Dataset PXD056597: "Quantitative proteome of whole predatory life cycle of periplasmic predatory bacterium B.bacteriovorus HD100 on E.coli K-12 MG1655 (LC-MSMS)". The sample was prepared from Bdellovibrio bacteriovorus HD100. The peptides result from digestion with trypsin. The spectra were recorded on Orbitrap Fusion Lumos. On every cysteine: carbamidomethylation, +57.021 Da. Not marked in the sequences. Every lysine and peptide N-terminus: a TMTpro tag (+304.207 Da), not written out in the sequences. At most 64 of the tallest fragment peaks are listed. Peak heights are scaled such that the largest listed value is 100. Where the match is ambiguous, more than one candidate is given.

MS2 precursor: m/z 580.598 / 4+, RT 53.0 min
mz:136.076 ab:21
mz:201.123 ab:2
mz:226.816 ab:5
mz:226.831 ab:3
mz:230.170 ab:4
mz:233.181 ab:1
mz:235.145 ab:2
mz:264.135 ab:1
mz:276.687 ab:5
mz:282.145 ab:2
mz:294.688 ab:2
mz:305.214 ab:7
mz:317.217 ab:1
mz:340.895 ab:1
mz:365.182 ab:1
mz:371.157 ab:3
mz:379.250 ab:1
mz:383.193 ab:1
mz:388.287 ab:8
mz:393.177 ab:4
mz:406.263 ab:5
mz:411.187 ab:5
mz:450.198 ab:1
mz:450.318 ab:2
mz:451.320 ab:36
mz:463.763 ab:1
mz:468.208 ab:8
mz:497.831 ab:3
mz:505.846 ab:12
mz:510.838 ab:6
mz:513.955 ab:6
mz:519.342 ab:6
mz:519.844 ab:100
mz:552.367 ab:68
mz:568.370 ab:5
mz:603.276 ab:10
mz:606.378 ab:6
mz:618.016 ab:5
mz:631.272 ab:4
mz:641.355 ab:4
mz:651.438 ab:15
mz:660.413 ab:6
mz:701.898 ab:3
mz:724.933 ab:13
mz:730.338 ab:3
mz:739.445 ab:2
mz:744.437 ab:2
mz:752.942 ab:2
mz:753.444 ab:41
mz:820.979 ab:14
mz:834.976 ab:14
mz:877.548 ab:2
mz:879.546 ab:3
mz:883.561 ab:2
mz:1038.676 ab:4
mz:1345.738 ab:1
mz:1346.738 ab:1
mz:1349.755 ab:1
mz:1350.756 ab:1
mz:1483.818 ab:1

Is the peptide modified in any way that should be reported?
No, nothing to report.

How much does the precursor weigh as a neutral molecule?
First m/z − 1.00728, then × 4: 2318.363 Da.

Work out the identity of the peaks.
m/z 519.84: b4²⁺
m/z 552.37: y2
m/z 753.44: b9²⁺
m/z 451.32: y1
m/z 136.08: imm Y
m/z 651.44: y3
m/z 834.98: b10²⁺
m/z 724.93: b8²⁺
m/z 468.21: internal PPSEG
m/z 305.21: intact tag
m/z 660.41: b7²⁺
m/z 510.84: b4-H2O²⁺
m/z 606.38: b3
m/z 406.26: b1
m/z 276.69: y2²⁺
m/z 568.37: b5²⁺
m/z 411.19: internal PPSE
m/z 641.36: y9²⁺
m/z 1038.68: b4
m/z 631.27: internal PPSEGY
m/z 371.16: internal PSEG
m/z 201.12: internal VT
m/z 744.44: b9-H2O²⁺
m/z 282.15: internal PPS
m/z 317.22: y3-H2O²⁺
m/z 264.14: internal PPS-H2O

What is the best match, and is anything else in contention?
  TVTKPPSEGYVTK: 99%

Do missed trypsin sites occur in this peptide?
None present.

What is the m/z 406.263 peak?
Peak m/z 406.263 -> b1: the first residue (T), charge 1+.

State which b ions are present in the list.
b1, b3, b4, b5, b7, b8, b9 and b10.

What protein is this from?
Peptidase, M16 family (Bd1078, Q6MNZ4), residues 27 to 39.